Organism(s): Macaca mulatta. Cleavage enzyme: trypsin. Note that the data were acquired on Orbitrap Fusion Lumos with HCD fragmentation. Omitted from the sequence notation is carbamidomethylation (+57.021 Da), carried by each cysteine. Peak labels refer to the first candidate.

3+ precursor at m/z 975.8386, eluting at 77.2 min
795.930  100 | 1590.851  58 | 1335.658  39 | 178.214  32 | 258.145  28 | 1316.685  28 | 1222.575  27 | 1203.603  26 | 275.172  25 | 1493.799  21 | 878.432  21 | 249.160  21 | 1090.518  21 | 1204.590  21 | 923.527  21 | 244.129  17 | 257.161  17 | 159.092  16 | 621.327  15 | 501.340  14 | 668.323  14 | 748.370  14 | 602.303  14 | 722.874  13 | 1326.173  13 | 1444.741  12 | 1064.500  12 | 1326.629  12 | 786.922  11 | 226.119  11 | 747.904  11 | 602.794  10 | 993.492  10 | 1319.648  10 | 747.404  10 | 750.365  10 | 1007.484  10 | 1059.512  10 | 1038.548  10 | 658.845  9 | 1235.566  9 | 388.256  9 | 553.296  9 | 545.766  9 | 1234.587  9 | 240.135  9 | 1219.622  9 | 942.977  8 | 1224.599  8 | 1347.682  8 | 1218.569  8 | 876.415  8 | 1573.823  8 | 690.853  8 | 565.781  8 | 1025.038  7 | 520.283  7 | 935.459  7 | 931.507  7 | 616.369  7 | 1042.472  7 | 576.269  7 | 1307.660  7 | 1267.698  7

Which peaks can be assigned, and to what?
y2 +QK: 275.17
y3 +I: 388.26
y4 +L: 501.34
y5 +D: 616.37
y8 +HAV: 923.53
y9 +D: 1038.55
y11 +TK: 1267.70
y13 +PE: 1493.80
y13++: 747.40
y14 +P: 1590.85
y14++: 795.93
y17++ +SAL: 931.51
y21++: 1203.60
b4: 520.28
b5 +T: 621.33
b6 +E: 750.37
b7 +Q: 878.43
b8 +W: 1064.50
b9++ +S: 576.27
b10 +A: 1222.58
b11 +L: 1335.66
b11++: 668.32
b23++: 1326.17
y2-H2O: 257.16
y2-NH3: 258.15
y14-NH3: 1573.82
y14-H2O++: 786.92
y23-NH3++: 1316.69
b10-H2O++: 602.79
b16-H2O++: 935.46
b17-NH3++: 993.49
b21-NH3++: 1204.59
a2: 249.16
a11: 1307.66
internal DK: 244.13
internal PPETK: 553.30
W immonium: 159.09
y13++ 13C: 747.90

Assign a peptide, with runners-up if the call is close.
YLDKTEQWSALPPETKDHAVDLIQK
Probability correct: 99%
Lower-ranked matches: n/a

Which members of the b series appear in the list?
b4, b5, b6, b7, b8, b9, b10, b11 and b23.

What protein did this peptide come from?
Complement C4-B preproprotein (C4B, H9YW54), residues 1027 to 1051; the same sequence is also encoded elsewhere (other genes: 4).